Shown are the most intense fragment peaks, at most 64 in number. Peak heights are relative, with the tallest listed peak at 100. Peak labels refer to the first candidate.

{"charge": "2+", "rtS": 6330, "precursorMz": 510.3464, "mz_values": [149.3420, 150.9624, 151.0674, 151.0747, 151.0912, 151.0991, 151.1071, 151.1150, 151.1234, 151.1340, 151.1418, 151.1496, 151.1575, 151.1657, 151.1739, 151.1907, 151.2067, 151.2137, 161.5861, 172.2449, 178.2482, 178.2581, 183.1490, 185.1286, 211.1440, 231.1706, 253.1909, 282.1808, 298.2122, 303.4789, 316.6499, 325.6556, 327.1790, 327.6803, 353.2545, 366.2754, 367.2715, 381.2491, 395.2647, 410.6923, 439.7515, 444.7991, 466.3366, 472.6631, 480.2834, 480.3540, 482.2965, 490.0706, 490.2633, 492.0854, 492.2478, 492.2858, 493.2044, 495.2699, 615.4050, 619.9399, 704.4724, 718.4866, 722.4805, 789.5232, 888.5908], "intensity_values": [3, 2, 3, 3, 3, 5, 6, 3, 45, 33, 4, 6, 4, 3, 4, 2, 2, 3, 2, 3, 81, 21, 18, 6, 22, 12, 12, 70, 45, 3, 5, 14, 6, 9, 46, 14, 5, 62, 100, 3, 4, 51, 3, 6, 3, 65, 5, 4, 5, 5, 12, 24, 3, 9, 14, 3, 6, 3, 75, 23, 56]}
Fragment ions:
- 231.1706: y2+
- 722.4805: y7+
- 185.1286: b2+
- 298.2122: b3+
- 395.2647: b4+
- 718.4866: b7+
- 789.5232: b8+
- 888.5908: b9+
- 367.2715: a4+
- 282.1808: internal-PLA
- 381.2491: internal-PLAV
ID: ALIPIPLAVI (confidence 99%)
Calculated mass: 1018.6791 Da | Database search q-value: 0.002 | Protein match: Lymphocyte function-associated antigen 3 (CD58, P19256) | Position in protein: 217-226 | Neutral mass: 1018.678 Da | Order not shown by the fragments: A1-L2, I5-L7

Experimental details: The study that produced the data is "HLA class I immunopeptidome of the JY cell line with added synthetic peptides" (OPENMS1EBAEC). Derived from Homo sapiens. Conditions of this sample: strain: JY cell line. The spectra come from peptides that were not subjected to protease digestion. The experiment used CID for fragmentation.